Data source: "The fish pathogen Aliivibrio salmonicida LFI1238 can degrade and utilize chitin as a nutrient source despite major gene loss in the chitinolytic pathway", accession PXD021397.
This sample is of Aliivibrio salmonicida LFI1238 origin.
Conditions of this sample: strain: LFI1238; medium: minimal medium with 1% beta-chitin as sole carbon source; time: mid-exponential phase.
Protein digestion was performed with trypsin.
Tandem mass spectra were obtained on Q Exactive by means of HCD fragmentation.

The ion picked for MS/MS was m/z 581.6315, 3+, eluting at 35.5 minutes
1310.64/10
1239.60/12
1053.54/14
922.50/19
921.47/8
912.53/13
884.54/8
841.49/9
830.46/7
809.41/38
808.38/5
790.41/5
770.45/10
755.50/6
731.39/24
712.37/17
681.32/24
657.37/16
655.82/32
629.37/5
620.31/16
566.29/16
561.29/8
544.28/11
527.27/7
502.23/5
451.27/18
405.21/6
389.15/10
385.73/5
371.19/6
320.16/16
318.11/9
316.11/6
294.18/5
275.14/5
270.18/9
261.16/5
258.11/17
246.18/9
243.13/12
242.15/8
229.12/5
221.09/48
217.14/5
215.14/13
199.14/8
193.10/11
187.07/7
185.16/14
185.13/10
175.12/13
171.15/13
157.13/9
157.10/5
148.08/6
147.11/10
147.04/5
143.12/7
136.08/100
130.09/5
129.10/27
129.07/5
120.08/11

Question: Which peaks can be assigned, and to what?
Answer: 175.12 y1 +R; 451.27 y3 +LY; 566.29 y4 +D; 681.32 y5 +D; 809.41 y6 +K; 405.21 y6 2+; 922.50 y7 +I; 1053.54 y8 +M; 527.27 y8 2+; 1239.60 y10 +GE; 620.31 y10 2+; 1310.64 y11 +A; 655.82 y11 2+; 712.37 y12 2+ +I; 790.41 y14 2+ +GV; 221.09 b2 +YG; 320.16 b3 +V; 275.14 y4-NH3 2+; 193.10 a2; 129.07 int AG; 129.10 int GV-CO; 157.10 int GV; 157.13 int IA-CO; 185.13 int IA; 187.07 int GE; 229.12 int DL; 242.15 int IAG; 258.11 int AGE; 270.18 int GVI; 318.11 int GEM; 371.19 int IAGE; 389.15 int AGEM; 136.08 imm Y

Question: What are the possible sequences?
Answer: YGVIAGEMIKDDLYR
Match confidence: 0.99
Not ruled out: none close
Likely also present: TRSQAILAAVGIAEDVK (3+), giving 147.11 y1; 246.18 y2; 544.28 b5; 561.29 y5; 657.37 b6; 731.39 y7; 770.45 b7; 830.46 y8; 841.49 b8; 912.53 b9